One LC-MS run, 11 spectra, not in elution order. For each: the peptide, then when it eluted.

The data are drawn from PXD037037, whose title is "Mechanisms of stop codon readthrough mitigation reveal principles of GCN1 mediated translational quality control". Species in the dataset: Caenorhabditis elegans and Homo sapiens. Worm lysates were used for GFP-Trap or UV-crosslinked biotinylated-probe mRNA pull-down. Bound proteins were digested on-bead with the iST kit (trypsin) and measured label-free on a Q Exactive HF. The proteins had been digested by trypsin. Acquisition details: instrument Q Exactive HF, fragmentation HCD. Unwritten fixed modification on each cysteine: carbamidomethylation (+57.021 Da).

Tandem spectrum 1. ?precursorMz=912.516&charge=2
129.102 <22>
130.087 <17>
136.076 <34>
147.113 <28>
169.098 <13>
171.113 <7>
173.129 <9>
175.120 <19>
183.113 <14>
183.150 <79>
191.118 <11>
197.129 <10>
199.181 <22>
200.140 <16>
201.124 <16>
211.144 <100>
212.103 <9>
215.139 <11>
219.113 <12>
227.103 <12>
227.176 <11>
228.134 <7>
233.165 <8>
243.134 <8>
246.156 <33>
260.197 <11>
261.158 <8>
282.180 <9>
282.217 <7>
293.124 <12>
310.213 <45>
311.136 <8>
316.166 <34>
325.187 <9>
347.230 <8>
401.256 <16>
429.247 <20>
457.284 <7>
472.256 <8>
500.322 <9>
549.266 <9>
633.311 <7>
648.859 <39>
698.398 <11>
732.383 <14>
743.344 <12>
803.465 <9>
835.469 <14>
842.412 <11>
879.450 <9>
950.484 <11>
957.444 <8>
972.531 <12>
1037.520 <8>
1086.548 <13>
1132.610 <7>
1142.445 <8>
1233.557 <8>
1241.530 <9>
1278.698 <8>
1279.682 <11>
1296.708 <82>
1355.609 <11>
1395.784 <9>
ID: FAPIVPINHGNVFASIK
Estimated probability: 0.99
What each peak is: 147.113 (y(1)), 260.197 (y(2)), 347.230 (y(3)), 835.469 (y(8)), 972.531 (y(9)), 1296.708 (y(12)), 648.859 (y(12)^2+), 1395.784 (y(13)), 698.398 (y(13)^2+), 803.465 (y(15)^2+), 219.113 (b(2)), 316.166 (b(3)), 429.247 (b(4)), 129.102 (y(1)-H2O), 130.087 (y(1)-NH3), 1278.698 (y(12)-H2O), 1279.682 (y(12)-NH3), 191.118 (a(2)), 401.256 (a(4)), 282.180 (internal API), 310.213 (internal PIV), 325.187 (internal PIN), 633.311 (internal PINHGN)
RT: 139.7 min

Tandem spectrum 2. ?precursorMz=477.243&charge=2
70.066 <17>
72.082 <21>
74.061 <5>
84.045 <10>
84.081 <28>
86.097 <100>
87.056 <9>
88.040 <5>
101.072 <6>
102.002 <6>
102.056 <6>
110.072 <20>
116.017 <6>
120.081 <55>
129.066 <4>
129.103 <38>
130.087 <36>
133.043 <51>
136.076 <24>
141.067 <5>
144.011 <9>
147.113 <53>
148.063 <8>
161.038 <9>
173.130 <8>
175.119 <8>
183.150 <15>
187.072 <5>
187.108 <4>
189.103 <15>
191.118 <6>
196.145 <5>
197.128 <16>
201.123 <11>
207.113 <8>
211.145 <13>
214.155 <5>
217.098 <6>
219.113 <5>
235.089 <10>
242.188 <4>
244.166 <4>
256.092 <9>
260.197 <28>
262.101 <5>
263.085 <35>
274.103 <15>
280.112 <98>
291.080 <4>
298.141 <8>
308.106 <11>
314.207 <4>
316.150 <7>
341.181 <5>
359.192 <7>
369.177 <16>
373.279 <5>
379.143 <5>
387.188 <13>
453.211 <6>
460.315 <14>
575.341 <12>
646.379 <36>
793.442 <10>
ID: CFADSLLK
Estimated probability: 0.99
What each peak is: 147.113 (y(1)), 260.197 (y(2)), 373.279 (y(3)), 460.315 (y(4)), 575.341 (y(5)), 646.379 (y(6)), 793.442 (y(7)), 308.106 (b(2)), 379.143 (b(3)), 129.103 (y(1)-H2O), 130.087 (y(1)-NH3), 242.188 (y(2)-H2O), 133.043 (a(1)), 280.112 (a(2)), 173.130 (internal SL-CO), 187.072 (internal AD), 191.118 (internal FA-CO), 201.123 (internal SL), 219.113 (internal FA), 256.092 (internal ADS-H2O), 274.103 (internal ADS), 298.141 (internal DSL-H2O), 314.207 (internal SLL), 316.150 (internal DSL), 387.188 (internal ADSL), 84.081 (immonium K-NH3), 86.097 (immonium L/I), 88.040 (immonium D), 120.081 (immonium F)
RT: 94.8 min

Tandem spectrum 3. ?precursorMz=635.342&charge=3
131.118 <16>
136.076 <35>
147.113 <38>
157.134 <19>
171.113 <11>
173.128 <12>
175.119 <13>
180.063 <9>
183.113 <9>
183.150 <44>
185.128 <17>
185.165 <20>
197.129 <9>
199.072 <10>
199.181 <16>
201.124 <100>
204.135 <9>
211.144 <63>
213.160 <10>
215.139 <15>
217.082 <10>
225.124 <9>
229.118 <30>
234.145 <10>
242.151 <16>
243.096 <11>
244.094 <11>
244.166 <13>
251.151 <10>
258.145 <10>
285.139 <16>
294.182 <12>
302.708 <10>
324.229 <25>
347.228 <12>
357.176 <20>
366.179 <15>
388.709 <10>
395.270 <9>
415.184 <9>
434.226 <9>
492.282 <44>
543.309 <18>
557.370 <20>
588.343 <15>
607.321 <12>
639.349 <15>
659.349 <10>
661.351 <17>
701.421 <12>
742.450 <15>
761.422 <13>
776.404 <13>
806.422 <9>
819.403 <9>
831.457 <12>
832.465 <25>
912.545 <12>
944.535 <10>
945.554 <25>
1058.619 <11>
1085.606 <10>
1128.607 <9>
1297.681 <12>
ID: LQDIHPDPLVHFPTFK
Estimated probability: 0.99
What each peak is: 147.113 (y(1)), 294.182 (y(2)), 492.282 (y(4)), 639.349 (y(5)), 776.404 (y(6)), 388.709 (y(6)^2+), 1085.606 (y(9)), 543.309 (y(9)^2+), 1297.681 (y(11)), 242.151 (b(2)), 357.176 (b(3)), 607.321 (b(5)), 819.403 (b(7)), 1128.607 (b(10)), 225.124 (b(2)-NH3), 366.179 (internal DIH), 659.349 (internal PDPLVH)
RT: 127.8 min

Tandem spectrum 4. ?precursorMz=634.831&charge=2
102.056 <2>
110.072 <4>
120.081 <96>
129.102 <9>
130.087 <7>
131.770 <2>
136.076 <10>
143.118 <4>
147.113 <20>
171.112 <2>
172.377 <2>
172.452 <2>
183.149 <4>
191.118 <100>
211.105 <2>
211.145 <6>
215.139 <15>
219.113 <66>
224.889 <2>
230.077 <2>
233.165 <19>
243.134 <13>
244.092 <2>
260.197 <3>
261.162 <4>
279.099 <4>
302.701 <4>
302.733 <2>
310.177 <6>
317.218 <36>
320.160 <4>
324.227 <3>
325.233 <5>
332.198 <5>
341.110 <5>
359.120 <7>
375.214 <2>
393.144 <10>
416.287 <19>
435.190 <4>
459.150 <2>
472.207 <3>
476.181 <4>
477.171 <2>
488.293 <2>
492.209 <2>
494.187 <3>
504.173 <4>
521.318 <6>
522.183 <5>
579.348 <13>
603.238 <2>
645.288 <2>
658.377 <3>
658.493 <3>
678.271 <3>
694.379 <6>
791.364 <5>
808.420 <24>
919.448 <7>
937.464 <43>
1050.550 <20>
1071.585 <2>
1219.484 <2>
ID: AFIENDYVGIK
Estimated probability: 0.99
What each peak is: 147.113 (y(1)), 260.197 (y(2)), 317.218 (y(3)), 416.287 (y(4)), 579.348 (y(5)), 694.379 (y(6)), 808.420 (y(7)), 937.464 (y(8)), 1050.550 (y(9)), 219.113 (b(2)), 332.198 (b(3)), 129.102 (y(1)-H2O), 130.087 (y(1)-NH3), 919.448 (y(8)-H2O), 191.118 (a(2)), 143.118 (internal GI-CO), 171.112 (internal GI), 215.139 (internal IE-CO), 230.077 (internal ND), 233.165 (internal FI-CO), 243.134 (internal IE), 244.092 (internal EN), 261.162 (internal FI), 279.099 (internal DY), 320.160 (internal YVG), 341.110 (internal END-H2O), 359.120 (internal END), 393.144 (internal NDY), 435.190 (internal DYVG), 472.207 (internal IEND), 492.209 (internal NDYV), 522.183 (internal ENDY), 102.056 (immonium E), 120.081 (immonium F), 136.076 (immonium Y)
RT: 104.0 min

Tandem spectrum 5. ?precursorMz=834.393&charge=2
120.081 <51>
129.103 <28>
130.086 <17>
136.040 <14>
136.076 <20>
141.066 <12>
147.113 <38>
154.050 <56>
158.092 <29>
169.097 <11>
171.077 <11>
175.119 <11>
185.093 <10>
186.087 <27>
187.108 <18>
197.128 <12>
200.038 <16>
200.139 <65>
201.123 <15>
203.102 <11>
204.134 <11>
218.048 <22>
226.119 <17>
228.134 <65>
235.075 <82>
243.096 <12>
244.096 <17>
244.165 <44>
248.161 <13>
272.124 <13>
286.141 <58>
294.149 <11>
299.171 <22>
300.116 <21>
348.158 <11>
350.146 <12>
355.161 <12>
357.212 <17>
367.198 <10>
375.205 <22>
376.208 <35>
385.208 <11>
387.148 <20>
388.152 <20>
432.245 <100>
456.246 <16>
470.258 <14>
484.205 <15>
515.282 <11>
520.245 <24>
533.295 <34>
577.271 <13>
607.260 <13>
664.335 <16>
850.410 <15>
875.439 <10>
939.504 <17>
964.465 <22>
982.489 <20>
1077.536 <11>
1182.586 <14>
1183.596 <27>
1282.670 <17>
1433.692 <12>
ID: SM[Oxidation]IDQLNWMTPSTK
Estimated probability: 0.99
What each peak is: 147.113 (y(1)), 248.161 (y(2)), 432.245 (y(4)), 533.295 (y(5)), 664.335 (y(6)), 850.410 (y(7)), 964.465 (y(8)), 1077.536 (y(9)), 1433.692 (y(12)), 235.075 (b(2)), 348.158 (b(3)), 129.103 (y(1)-H2O), 130.086 (y(1)-NH3), 515.282 (y(5)-H2O), 171.077 (b(2)-CH4SO), 286.141 (internal TPS), 470.258 (internal IDQL)
RT: 116.8 min

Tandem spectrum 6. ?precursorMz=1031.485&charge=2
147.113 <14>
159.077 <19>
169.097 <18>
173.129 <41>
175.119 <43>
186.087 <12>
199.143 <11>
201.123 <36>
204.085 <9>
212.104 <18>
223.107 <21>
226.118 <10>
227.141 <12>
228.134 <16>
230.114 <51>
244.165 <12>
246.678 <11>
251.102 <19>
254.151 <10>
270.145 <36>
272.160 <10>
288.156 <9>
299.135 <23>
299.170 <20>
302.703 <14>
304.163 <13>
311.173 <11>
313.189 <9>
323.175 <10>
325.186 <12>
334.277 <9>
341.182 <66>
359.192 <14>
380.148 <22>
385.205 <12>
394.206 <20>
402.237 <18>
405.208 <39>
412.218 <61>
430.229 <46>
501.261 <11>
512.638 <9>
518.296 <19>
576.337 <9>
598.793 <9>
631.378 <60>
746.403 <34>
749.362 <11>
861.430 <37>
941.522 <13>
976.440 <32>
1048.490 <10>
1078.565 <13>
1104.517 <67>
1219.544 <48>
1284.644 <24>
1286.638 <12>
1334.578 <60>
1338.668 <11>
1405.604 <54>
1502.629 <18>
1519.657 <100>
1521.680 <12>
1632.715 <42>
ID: SLSAAINADDGADDDLLTER
Estimated probability: 0.99
What each peak is: 175.119 (y(1)), 304.163 (y(2)), 405.208 (y(3)), 518.296 (y(4)), 631.378 (y(5)), 746.403 (y(6)), 861.430 (y(7)), 1104.517 (y(10)), 1219.544 (y(11)), 1334.578 (y(12)), 1405.604 (y(13)), 1519.657 (y(14)), 1632.715 (y(15)), 201.123 (b(2)), 288.156 (b(3)), 359.192 (b(4)), 430.229 (b(5)), 501.261 (y(4)-NH3), 1502.629 (y(14)-NH3), 270.145 (b(3)-H2O), 341.182 (b(4)-H2O), 412.218 (b(5)-H2O), 173.129 (a(2)), 402.237 (a(5)), 159.077 (internal SA), 186.087 (internal NA), 212.104 (internal SAA-H2O), 228.134 (internal IN), 230.114 (internal SAA), 254.151 (internal LSA-H2O), 272.160 (internal LSA), 299.170 (internal AIN)
RT: 116.8 min

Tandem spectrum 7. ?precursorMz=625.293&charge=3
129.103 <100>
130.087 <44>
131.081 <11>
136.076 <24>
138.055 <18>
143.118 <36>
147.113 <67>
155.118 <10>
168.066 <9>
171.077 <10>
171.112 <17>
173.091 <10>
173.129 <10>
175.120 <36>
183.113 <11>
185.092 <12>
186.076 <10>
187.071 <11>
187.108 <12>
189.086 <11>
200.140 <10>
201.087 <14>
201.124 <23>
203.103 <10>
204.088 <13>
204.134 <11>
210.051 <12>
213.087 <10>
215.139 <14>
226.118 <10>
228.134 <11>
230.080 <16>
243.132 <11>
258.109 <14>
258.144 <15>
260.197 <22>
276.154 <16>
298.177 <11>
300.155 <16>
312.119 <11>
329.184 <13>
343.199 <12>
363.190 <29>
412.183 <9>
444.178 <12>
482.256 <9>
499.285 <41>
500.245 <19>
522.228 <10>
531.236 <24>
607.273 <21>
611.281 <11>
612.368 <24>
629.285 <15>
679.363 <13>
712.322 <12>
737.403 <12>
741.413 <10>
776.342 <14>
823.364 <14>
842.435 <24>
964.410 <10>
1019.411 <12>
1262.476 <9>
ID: KAEGILENDQM[Oxidation]EHSEK
Estimated probability: 0.99
What each peak is: 147.113 (y(1)), 276.154 (y(2)), 363.190 (y(3)), 500.245 (y(4)), 629.285 (y(5)), 1019.411 (y(8)), 1262.476 (y(10)), 200.140 (b(2)), 329.184 (b(3)), 499.285 (b(5)), 612.368 (b(6)), 741.413 (b(7)), 129.103 (y(1)-H2O), 130.087 (y(1)-NH3), 258.144 (y(2)-H2O), 173.091 (y(3)-H2O^2+), 611.281 (y(5)-H2O), 712.322 (y(6)-CH4SO), 444.178 (y(7)-NH3^2+), 183.113 (b(2)-NH3), 185.092 (b(4)-NH3^2+), 482.256 (b(5)-NH3), 298.177 (b(6)-NH3^2+), 258.109 (internal AEG), 300.155 (internal EGI)
RT: 26.3 min

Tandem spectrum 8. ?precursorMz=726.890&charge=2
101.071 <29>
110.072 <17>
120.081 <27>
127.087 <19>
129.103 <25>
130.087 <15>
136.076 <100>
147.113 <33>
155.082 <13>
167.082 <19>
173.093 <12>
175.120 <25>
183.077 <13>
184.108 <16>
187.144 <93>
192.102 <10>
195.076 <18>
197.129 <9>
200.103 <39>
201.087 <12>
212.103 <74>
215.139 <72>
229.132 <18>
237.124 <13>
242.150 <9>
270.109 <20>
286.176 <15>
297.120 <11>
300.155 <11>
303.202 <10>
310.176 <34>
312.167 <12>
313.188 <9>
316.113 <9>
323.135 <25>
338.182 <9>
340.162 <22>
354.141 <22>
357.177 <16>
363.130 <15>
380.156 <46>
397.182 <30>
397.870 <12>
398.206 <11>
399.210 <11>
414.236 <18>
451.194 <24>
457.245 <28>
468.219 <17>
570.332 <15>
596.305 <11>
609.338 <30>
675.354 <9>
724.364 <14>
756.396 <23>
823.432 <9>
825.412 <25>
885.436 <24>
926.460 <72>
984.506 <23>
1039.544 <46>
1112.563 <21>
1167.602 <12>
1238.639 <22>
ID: TLAQITTDSAIYR
Estimated probability: 0.99
What each peak is: 175.120 (y(1)), 338.182 (y(2)), 609.338 (y(5)), 724.364 (y(6)), 825.412 (y(7)), 926.460 (y(8)), 1039.544 (y(9)), 1167.602 (y(10)), 1238.639 (y(11)), 215.139 (b(2)), 286.176 (b(3)), 414.236 (b(4)), 197.129 (b(2)-H2O), 984.506 (b(10)-H2O), 187.144 (a(2)), 313.188 (internal LAQ), 101.071 (immonium Q), 136.076 (immonium Y)
RT: 98.7 min

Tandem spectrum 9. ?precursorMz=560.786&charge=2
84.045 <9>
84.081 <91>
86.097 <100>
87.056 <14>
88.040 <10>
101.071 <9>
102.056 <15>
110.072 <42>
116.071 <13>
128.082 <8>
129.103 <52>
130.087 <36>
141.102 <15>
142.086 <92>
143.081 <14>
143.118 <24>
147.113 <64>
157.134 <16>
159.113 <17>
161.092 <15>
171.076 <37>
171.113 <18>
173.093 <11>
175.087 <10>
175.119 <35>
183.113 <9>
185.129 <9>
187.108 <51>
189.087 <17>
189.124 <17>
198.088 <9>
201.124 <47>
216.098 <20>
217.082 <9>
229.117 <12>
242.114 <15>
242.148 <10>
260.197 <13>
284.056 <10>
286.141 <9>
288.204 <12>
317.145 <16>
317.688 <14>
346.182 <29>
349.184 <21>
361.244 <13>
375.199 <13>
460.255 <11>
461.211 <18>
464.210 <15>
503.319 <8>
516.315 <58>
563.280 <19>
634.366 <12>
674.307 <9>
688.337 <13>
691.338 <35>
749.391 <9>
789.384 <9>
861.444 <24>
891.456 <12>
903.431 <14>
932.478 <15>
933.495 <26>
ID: STAGIQVDSSR
Estimated probability: 0.99
What each peak is: 175.119 (y(1)), 349.184 (y(3)), 464.210 (y(4)), 563.280 (y(5)), 691.338 (y(6)), 861.444 (y(8)), 932.478 (y(9)), 189.087 (b(2)), 317.145 (b(4)), 674.307 (y(6)-NH3), 171.076 (b(2)-H2O), 242.114 (b(3)-H2O), 161.092 (a(2)), 242.148 (internal AGI), 84.045 (immonium Q-NH3), 86.097 (immonium L/I), 88.040 (immonium D), 101.071 (immonium Q)
RT: 34.8 min

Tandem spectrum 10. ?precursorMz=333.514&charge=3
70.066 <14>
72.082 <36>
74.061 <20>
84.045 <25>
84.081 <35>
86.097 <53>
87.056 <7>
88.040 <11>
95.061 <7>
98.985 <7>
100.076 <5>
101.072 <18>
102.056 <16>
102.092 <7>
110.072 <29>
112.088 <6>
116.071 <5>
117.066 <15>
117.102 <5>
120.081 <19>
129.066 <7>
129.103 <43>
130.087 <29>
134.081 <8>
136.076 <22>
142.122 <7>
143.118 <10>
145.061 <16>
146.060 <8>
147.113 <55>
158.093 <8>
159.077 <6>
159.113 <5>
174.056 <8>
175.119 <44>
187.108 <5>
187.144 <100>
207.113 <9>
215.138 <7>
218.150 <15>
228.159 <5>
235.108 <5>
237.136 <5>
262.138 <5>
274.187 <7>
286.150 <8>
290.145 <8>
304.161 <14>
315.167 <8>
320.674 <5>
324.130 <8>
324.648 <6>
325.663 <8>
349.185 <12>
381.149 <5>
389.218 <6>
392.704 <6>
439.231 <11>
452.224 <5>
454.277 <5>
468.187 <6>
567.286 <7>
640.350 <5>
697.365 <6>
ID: TISGGEHVAK
Estimated probability: 0.99
What each peak is: 147.113 (y(1)), 74.061 (y(1)^2+), 218.150 (y(2)), 159.113 (y(3)^2+), 454.277 (y(4)), 320.674 (y(6)^2+), 697.365 (y(7)), 349.185 (y(7)^2+), 392.704 (y(8)^2+), 262.138 (y(8)^3+), 215.138 (b(2)), 129.103 (y(1)-H2O), 130.087 (y(1)-NH3), 187.144 (a(2)), 117.066 (internal SG-CO), 145.061 (internal SG), 237.136 (internal HV), 315.167 (internal ISGG), 324.130 (internal GEH), 381.149 (internal GGEH), 72.082 (immonium V), 84.045 (immonium E-H2O), 84.081 (immonium K-NH3), 86.097 (immonium L/I), 102.056 (immonium E), 110.072 (immonium H)
RT: 13.6 min

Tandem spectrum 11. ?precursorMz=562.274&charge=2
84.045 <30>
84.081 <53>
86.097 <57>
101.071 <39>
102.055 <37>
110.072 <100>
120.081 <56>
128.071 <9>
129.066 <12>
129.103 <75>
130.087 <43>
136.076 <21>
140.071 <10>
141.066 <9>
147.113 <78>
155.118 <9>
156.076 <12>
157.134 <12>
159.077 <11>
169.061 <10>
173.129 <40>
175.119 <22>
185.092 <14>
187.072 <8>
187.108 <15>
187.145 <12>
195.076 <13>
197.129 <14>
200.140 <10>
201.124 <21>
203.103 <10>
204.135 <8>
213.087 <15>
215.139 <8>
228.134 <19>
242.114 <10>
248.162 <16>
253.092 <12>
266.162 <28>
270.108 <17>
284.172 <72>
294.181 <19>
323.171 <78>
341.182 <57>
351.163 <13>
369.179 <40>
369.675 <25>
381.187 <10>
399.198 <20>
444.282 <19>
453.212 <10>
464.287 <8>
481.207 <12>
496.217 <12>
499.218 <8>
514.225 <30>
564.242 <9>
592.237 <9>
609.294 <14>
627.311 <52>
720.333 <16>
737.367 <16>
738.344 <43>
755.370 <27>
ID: [Gln->pyro-Glu]-QGTVQLDDHK
Estimated probability: 0.99
What each peak is: 147.113 (y(1)), 284.172 (y(2)), 399.198 (y(3)), 514.225 (y(4)), 627.311 (y(5)), 755.370 (y(6)), 169.061 (b(2)), 270.108 (b(3)), 369.179 (b(4)), 129.103 (y(1)-H2O), 130.087 (y(1)-NH3), 266.162 (y(2)-H2O), 381.187 (y(3)-H2O), 496.217 (y(4)-H2O), 609.294 (y(5)-H2O), 738.344 (y(6)-NH3), 369.675 (y(6)-NH3^2+), 351.163 (b(4)-H2O), 84.045 (a(1)), 141.066 (a(2)), 242.114 (a(3)), 341.182 (a(4)), 159.077 (internal GT), 173.129 (internal TV-CO), 200.140 (internal VQ-CO), 201.124 (internal TV), 228.134 (internal VQ), 253.092 (internal DH), 481.207 (internal LDDH), 84.081 (immonium K-NH3), 86.097 (immonium L/I), 101.071 (immonium Q), 110.072 (immonium H)
RT: 41.8 min